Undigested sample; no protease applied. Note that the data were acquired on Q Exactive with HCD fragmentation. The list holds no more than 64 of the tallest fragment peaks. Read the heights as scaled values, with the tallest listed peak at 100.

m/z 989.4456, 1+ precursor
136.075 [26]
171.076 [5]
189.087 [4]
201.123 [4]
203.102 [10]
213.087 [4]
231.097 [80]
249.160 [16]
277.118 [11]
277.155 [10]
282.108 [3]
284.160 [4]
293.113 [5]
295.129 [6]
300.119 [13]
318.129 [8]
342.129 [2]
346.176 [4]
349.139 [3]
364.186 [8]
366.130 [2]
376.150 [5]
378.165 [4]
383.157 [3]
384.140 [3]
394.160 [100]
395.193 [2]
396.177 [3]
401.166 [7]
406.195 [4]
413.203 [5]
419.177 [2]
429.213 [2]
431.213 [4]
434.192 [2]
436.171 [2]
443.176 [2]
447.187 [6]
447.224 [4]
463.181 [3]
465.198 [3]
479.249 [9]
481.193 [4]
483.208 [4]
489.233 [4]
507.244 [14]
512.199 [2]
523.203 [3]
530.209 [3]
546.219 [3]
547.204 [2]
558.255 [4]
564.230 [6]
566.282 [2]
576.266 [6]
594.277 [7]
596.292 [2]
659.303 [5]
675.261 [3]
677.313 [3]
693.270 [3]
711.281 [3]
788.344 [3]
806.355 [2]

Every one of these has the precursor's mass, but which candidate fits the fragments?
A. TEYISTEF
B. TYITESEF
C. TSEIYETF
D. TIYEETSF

TEYISTEF (A). How many b and y ions match? 8 for A, 2 for B, 5 for C and 2 for D.

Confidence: 0.99
Annotated peaks:
Imm-Y 136.075
int ST-H2O 171.076
int ST 189.087
int IS 201.123
a2 203.102
b2 231.097
int YI-CO 249.160
y2-H2O 277.118
int YI 277.155
int EY 293.113
y2 295.129
int STE-H2O 300.119
int STE 318.129
int YIS-H2O 346.176
int YIS 364.186
y3-H2O 378.165
b3 394.160
y3 396.177
int EYI 406.195
int ISTE 431.213
y4-H2O 465.198
a4 479.249
y4 483.208
b4-H2O 489.233
b4 507.244
a5 566.282
b5-H2O 576.266
b5 594.277
y5 596.292
b6-H2O 677.313
b7-H2O 806.355